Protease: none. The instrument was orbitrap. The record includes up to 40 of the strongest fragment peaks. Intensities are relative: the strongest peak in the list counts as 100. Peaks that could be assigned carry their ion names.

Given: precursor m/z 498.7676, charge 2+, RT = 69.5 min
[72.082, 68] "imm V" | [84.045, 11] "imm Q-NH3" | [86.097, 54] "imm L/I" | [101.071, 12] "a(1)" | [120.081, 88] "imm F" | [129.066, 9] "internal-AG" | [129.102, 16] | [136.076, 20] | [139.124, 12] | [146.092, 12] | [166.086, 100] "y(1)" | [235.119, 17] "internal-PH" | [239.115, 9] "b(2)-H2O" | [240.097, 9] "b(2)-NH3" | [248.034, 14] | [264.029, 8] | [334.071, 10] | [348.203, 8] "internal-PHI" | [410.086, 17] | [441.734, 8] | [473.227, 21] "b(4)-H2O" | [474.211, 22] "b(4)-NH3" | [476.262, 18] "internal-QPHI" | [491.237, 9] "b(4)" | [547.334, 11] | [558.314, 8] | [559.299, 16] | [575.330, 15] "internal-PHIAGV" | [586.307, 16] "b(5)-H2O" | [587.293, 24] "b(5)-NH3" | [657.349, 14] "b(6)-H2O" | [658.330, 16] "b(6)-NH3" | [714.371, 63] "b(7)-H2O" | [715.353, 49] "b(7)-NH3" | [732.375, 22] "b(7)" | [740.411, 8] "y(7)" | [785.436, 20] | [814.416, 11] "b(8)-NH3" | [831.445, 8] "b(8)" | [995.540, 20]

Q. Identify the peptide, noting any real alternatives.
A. QQPHIAGVF 0.99

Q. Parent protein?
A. Pumilio homolog 2 (PUM2, Q8TB72), residues 290 to 298.

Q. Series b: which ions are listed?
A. b4, b7 and b8.

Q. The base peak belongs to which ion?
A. m/z 166.086 corresponds to y(1), i.e. the last residue (F), charge 1+.

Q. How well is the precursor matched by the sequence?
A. Error +1.8 ppm vs. calculated m/z 498.7667.